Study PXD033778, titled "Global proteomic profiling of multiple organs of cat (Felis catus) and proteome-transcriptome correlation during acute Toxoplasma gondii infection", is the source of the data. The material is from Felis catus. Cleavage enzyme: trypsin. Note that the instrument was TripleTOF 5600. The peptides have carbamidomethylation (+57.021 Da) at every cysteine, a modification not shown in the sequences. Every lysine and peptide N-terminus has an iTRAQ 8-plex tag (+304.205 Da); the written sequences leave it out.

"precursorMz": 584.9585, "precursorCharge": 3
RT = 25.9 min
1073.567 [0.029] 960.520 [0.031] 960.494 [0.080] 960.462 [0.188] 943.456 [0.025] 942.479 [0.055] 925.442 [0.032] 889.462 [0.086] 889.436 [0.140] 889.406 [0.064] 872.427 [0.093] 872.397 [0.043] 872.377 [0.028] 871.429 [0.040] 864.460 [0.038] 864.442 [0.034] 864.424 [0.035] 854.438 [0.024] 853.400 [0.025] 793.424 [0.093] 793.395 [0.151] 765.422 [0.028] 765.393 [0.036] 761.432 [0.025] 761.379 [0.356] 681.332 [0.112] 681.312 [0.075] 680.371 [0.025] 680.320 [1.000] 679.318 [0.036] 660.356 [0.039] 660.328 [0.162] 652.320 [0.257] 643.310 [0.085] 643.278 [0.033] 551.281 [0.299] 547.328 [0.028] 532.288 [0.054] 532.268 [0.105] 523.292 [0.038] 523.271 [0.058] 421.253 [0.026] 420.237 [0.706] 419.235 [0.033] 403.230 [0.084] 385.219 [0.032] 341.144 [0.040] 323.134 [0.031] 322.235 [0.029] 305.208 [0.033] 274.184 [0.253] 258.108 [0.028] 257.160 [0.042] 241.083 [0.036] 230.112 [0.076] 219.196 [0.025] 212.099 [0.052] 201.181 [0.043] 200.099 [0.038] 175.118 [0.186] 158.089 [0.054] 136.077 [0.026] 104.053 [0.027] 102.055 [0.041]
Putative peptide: DMEIAQTQEEVR (almost certain)
Modified residues: only the fixed ones
Theoretical neutral mass: 1751.8667 Da
Precursor error: -7.4 ppm
Intensity explained: 73%
Source protein: Microtubule-associated protein (MAP4, A0ABI8AQJ9)
Residues: 574-585
Protein's organism: Felis catus
Precursor neutral mass: 1751.854 Da
Peak labels: 175.118 = y1; 274.184 = y2; 403.230 = y3; 532.268 = y4; 660.328 = y5; 761.379 = y6; 889.436 = y7; 960.462 = y8; 1073.567 = y9; 420.237 = b1; 551.281 = b2; 680.320 = b3; 793.395 = b4; 864.442 = b5; 257.160 = y2-NH3; 385.219 = y3-H2O; 643.310 = y5-NH3; 871.429 = y7-H2O; 872.397 = y7-NH3; 942.479 = y8-H2O; 943.456 = y8-NH3; 523.292 = a2; 652.320 = a3; 230.112 = internal QT; 258.108 = internal QE; 102.055 = imm E; 104.053 = imm M